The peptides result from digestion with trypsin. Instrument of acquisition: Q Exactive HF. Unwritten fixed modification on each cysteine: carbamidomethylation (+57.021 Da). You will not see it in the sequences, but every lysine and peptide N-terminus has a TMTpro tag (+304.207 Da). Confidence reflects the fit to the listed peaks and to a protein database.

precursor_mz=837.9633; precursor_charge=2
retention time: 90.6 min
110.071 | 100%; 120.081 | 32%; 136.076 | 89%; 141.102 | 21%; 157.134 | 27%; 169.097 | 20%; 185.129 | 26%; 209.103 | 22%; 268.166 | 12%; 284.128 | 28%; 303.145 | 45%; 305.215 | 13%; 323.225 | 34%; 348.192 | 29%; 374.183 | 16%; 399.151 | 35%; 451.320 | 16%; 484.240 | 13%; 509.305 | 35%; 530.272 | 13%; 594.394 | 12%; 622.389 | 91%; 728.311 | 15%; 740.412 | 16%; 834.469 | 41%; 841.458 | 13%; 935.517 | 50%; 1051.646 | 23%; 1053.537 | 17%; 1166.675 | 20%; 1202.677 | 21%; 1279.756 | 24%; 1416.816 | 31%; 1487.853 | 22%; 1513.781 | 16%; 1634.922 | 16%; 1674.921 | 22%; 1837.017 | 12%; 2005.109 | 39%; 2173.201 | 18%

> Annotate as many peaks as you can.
[(303.145, "y2 +HF"), (374.183, "y3 +A"), (530.272, "y5 +GV"), (740.412, "y7 +PI"), (841.458, "y8 +T"), (1053.537, "y10 +PD"), (509.305, "b2 +GF"), (622.389, "b3 +I"), (834.469, "b5 +PD"), (935.517, "b6 +T"), (1202.677, "b9 +PIG"), (594.394, "a3"), (1674.921, "precursor"), (209.103, "internal AH"), (268.166, "internal PIG"), (110.071, "Imm-H"), (120.081, "Imm-F"), (305.215, "whole tag")]

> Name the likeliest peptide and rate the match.
#1 GFIPDTPIGVAHF	99%